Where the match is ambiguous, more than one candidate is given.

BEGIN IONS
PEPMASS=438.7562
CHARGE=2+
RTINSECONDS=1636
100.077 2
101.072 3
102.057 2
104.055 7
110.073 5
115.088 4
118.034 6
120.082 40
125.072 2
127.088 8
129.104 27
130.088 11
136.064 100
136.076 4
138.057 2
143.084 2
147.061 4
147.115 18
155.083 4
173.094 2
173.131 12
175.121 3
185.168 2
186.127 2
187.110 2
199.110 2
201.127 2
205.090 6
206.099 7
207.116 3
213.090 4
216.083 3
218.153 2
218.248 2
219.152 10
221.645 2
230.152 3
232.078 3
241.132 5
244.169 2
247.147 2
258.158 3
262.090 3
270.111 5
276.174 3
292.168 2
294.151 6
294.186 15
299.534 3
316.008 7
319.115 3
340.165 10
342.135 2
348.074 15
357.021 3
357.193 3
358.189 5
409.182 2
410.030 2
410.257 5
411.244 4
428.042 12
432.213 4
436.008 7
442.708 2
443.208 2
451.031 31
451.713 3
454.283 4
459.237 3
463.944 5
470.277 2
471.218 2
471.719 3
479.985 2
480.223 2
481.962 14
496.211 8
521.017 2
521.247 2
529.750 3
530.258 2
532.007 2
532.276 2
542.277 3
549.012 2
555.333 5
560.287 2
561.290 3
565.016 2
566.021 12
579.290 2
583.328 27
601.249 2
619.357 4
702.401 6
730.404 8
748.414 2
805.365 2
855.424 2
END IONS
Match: TRPVEFK - leaning, 80%
Observed mass: 875.498 Da
Assignments:
147.115 y1
294.186 y2
619.357 y5
258.158 b2
454.283 b4
583.328 b5
292.168 b5²⁺
730.404 b6
129.104 y1-H2O
130.088 y1-NH3
276.174 y2-H2O
241.132 b2-NH3
357.193 b6-NH3²⁺
555.333 a5
702.401 a6
102.057 imm(E)
120.082 imm(F)

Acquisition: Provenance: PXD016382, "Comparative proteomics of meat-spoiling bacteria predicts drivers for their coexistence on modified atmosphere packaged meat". Sample details: material: bacterial cells; medium: meat simulation medium; time: exponential growth phase. The peptides result from digestion with trypsin. Acquisition: HCD on Q Exactive HF-X.